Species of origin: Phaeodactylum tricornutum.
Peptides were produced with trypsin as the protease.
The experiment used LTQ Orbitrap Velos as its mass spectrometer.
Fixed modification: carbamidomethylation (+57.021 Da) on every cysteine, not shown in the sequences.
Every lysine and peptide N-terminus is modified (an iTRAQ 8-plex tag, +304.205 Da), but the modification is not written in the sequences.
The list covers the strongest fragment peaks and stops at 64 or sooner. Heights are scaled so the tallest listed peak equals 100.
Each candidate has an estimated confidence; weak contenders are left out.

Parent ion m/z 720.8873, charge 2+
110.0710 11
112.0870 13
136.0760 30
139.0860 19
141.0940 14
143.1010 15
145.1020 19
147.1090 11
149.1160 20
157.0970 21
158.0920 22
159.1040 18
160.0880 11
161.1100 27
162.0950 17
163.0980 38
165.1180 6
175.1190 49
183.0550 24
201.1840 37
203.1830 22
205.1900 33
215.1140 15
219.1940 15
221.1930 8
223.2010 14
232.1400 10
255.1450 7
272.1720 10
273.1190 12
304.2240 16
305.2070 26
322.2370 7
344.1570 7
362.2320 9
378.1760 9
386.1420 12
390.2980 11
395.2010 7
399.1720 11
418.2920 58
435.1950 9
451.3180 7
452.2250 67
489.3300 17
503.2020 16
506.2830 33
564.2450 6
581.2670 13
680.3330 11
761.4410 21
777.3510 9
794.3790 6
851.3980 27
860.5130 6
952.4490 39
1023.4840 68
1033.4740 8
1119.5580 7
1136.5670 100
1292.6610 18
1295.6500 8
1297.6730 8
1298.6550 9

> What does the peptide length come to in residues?
It has 11 residues.

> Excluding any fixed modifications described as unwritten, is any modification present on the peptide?
Modifications to report: none.

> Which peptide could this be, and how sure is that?
LATGNVEGYGR
Confidence: secure, 99%

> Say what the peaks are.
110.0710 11 unknown
112.0870 13 imm. R-NH3
136.0760 30 imm. Y
139.0860 19 unknown
141.0940 14 unknown
143.1010 15 unknown
145.1020 19 unknown
147.1090 11 unknown
149.1160 20 unknown
157.0970 21 unknown
158.0920 22 y1-NH3
159.1040 18 unknown
160.0880 11 unknown
161.1100 27 unknown
162.0950 17 unknown
163.0980 38 unknown
165.1180 6 unknown
175.1190 49 y1
183.0550 24 unknown
201.1840 37 unknown
203.1830 22 unknown
205.1900 33 unknown
215.1140 15 y2-NH3
219.1940 15 unknown
221.1930 8 unknown
223.2010 14 unknown
232.1400 10 y2
255.1450 7 unknown
272.1720 10 unknown
273.1190 12 int. TGN
304.2240 16 unknown
305.2070 26 unknown
322.2370 7 unknown
344.1570 7 int. ATGN
362.2320 9 unknown
378.1760 9 y3-NH3
386.1420 12 unknown
390.2980 11 a1
395.2010 7 y3
399.1720 11 unknown
418.2920 58 b1
435.1950 9 y4-NH3
451.3180 7 unknown
452.2250 67 y4
489.3300 17 b2
503.2020 16 unknown
506.2830 33 unknown
564.2450 6 y5-NH3
581.2670 13 y5
680.3330 11 y6
761.4410 21 b5
777.3510 9 y7-NH3
794.3790 6 y7
851.3980 27 y8
860.5130 6 b6
952.4490 39 y9
1023.4840 68 y10
1033.4740 8 unknown
1119.5580 7 unknown
1136.5670 100 unknown
1292.6610 18 unknown
1295.6500 8 unknown
1297.6730 8 unknown
1298.6550 9 unknown

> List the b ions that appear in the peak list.
b1, b2, b5 and b6.

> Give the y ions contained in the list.
y1, y2, y3, y4, y5, y6, y7, y8, y9 and y10.